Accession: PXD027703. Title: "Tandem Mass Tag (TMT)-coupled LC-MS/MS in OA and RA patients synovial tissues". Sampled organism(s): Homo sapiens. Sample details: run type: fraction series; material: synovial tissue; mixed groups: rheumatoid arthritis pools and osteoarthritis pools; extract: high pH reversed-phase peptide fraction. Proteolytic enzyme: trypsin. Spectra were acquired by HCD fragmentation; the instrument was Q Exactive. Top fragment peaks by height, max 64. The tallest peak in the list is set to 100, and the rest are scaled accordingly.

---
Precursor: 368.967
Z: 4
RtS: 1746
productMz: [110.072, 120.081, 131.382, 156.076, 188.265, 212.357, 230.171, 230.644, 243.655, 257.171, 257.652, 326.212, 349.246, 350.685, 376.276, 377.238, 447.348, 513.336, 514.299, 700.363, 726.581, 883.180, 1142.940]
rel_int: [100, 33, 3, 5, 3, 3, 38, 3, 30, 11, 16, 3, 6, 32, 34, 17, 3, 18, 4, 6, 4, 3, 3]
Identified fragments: 110.072 imm. H | 120.081 imm. F | 230.171 cleaved tag | 257.171 y2(2+) | 257.652 b2(2+) | 349.246 a1 | 350.685 b4(2+) | 376.276 y1 | 377.238 b1 | 513.336 y2 | 514.299 b2 | 700.363 b4
Call: [TMT6plex]-FHADFIHK[TMT6plex]
Match confidence: 99%
Modifications: a TMT 6/10/11-plex tag on the N-terminus and a TMT 6/10/11-plex tag on K8 | Formula: C65[13C]8H107N15[15N]2O15 | Share of listed intensity explained: 84%